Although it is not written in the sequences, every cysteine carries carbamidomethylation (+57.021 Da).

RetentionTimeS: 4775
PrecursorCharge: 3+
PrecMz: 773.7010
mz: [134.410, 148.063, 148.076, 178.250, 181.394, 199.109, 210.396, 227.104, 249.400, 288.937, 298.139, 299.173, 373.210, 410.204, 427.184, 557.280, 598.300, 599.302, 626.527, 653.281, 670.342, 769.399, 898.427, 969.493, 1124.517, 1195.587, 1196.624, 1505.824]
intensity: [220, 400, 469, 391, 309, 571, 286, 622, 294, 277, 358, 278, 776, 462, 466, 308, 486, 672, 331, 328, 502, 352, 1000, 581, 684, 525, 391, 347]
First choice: KDVEPEAEPEPEADIAPEPEK (probable, 90%)
Modifications: none
Chemical formula: C100H155N23O40
Precursor mass error: +0.4 ppm
Bond coverage: 6 of 20
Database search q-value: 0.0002
From protein: SAP domain-containing protein (acin-1, P91156)
Protein positions: 116-136
Protein's organism: Caenorhabditis elegans
Residues whose order the peaks leave open: K1-E8, P9-E10, P11-E12, A13-I15, P17-E18, P19-K21
Interpreted peaks: y3 at 373.210, y5 at 599.302, y6 at 670.342, y9 at 969.493, y11 at 1195.587, y11^2 at 598.300, b8 at 898.427, b10 at 1124.517, b2-NH3 at 227.104, int PEA at 298.139, int EPEA at 427.184, int PEAEPE at 653.281

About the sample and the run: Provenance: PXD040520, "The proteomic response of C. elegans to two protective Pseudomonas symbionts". Source species: Caenorhabditis elegans. Recorded for this sample: material: whole body; genotype: wild type; treatment: Pseudomonas lurida MYb11; time: 12 h post L4 (young adult); medium: peptone-free medium plates. The peptides result from digestion with trypsin. Which instrument and fragmentation? Orbitrap Fusion Lumos and HCD.